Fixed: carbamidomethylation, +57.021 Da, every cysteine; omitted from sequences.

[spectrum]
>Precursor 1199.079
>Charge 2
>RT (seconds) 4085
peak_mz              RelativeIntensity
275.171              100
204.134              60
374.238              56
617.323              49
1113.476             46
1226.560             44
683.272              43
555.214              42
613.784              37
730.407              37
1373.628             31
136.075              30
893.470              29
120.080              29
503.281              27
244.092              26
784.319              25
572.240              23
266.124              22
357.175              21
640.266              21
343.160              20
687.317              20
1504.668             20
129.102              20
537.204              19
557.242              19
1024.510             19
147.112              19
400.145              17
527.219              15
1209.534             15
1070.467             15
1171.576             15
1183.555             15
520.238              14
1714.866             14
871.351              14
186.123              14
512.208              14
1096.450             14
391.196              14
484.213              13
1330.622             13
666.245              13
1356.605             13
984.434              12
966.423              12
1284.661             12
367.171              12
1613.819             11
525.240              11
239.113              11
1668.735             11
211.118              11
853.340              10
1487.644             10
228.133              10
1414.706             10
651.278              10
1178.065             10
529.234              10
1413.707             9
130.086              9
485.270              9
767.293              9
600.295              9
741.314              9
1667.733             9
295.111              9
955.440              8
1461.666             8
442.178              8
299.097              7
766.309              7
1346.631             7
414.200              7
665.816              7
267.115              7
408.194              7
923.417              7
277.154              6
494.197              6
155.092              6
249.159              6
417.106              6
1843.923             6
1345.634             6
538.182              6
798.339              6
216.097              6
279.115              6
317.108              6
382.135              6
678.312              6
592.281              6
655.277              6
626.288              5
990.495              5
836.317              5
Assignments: 147.112 (y_1 +K), 204.134 (y_2 +G), 275.171 (y_3 +A), 374.238 (y_4 +V), 503.281 (y_5 +E), 617.323 (y_6 +N), 730.407 (y_7 +L), 893.470 (y_8 +Y), 1024.510 (y_9 +M), 1171.576 (y_10 +F), 1284.661 (y_11 +L), 1413.707 (y_12 +E), 1613.819 (y_14 +SL), 1714.866 (y_15 +T), 990.495 (y_17++ +HQ), 317.108 (b_3 +(+43.01)-DGT), 555.214 (b_5 +TH), 683.272 (b_6 +Q), 784.319 (b_7 +T), 871.351 (b_8 +S), 984.434 (b_9 +L), 1113.476 (b_10 +E), 557.242 (b_10++), 1226.560 (b_11 +L), 613.784 (b_11++), 1373.628 (b_12 +F), 687.317 (b_12++), 1504.668 (b_13 +M), 1667.733 (b_14 +Y), 129.102 (y_1-H2O), 130.086 (y_1-NH3), 186.123 (y_2-H2O), 485.270 (y_5-H2O), 600.295 (y_6-NH3), 299.097 (b_3-H2O), 400.145 (b_4-H2O), 537.204 (b_5-H2O), 666.245 (b_6-NH3), 766.309 (b_7-H2O), 767.293 (b_7-NH3), 853.340 (b_8-H2O), 966.423 (b_9-H2O), 1096.450 (b_10-NH3), 1209.534 (b_11-NH3), 1356.605 (b_12-NH3), 678.312 (b_12-H2O++), 1487.644 (b_13-NH3), 527.219 (a_5), 655.277 (a_6), 1345.634 (a_12), 211.118 (internal-TH-CO), 216.097 (internal-NE-CO), 228.133 (internal-LN), 239.113 (internal-TH), 244.092 (internal-NE), 249.159 (internal-YL-CO), 266.124 (internal-HQ), 267.115 (internal-MY-CO), 277.154 (internal-YL), 279.115 (internal-FM), 295.111 (internal-MY), 343.160 (internal-NEV), 357.175 (internal-LNE), 367.171 (internal-THQ), 391.196 (internal-YLN), 408.194 (internal-MYL), 414.200 (internal-NEVA), 442.178 (internal-FMY), 520.238 (internal-YLNE), 120.080 (F immonium), 136.075 (Y immonium), 1346.631 (a_12 isotope), 1414.706 (y_12 isotope), 1668.735 (b_14 isotope)
Shortlist:
- (+43.01)-DGTTHQTSLELFMYLNEVAGK, 99%
Mods: carbamylation on the N-terminus | Monoisotopic mass: 2396.1318 Da | Intensity explained: 85% | Species: Homo sapiens | Residues the ladder does not order: D1-T3

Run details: Biological source: Homo sapiens. Sample conditions: clinical group: histologically normal; time: fetal; material: testis; extract: basic reversed-phase peptide fractionation; method: basic reversed-phase fractionation, LTQ Orbitrap Elite; fraction: 21. Enzyme used for proteolysis: trypsin. The experiment used HCD for fragmentation.